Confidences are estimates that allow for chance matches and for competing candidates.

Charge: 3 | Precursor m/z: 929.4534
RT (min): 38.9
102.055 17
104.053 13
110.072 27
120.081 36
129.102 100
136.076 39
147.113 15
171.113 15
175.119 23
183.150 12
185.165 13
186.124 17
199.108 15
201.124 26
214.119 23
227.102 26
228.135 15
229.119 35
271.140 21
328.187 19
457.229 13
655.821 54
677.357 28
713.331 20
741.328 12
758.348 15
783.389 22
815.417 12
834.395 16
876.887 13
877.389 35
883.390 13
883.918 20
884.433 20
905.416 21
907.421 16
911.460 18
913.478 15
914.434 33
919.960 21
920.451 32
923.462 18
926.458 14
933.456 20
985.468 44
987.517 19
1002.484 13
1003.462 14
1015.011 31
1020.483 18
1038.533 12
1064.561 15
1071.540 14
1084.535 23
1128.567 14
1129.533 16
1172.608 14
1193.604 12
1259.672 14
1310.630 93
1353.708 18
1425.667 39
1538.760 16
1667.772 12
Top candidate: VNGMENLYVVEIDPEVAMSEYKEK
How sure: almost certain
Other possibilities: none
Elemental formula: C122H192N28O42S2; Monoisotopic mass: 2785.3190 Da; Error: +6.9 ppm; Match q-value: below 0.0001; Measured neutral mass: 2785.338 Da; Stretches of unproven order: V1-N2, M4-E5, P14-E15, S19-E23
Ions assigned:
* 147.113 = y1
* 783.389 = y6
* 914.434 = y7
* 985.468 = y8
* 1084.535 = y9
* 1310.630 = y11
* 655.821 = y11 2+
* 1425.667 = y12
* 713.331 = y12 2+
* 1538.760 = y13
* 1667.772 = y14
* 834.395 = y14 2+
* 883.918 = y15 2+
* 933.456 = y16 2+
* 1015.011 = y17 2+
* 1071.540 = y18 2+
* 1128.567 = y19 2+
* 214.119 = b2
* 271.140 = b3
* 758.348 = b7
* 1020.483 = b9
* 129.102 = y1-H2O
* 741.328 = b7-NH3
* 1002.484 = b9-H2O
* 1003.462 = b9-NH3
* 186.124 = a2
* 171.113 = int. VA
* 199.108 = int. PE-CO
* 201.124 = int. VE-CO
* 227.102 = int. PE
* 228.135 = int. NL
* 229.119 = int. VE
* 328.187 = int. VVE
* 457.229 = int. VEID
* 102.055 = immonium E
* 104.053 = immonium M
* 136.076 = immonium Y

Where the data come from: Organisms in this study: Nitratidesulfovibrio vulgaris str. Hildenborough and Methanococcus maripaludis S2. Sample details: treatment: monoculture; material: whole cells; medium: CCMA medium, anaerobic, 37 °C; time: stationary phase. Cleavage enzyme: trypsin. Instrument used: Orbitrap Exploris 480. Fragmentation used: HCD.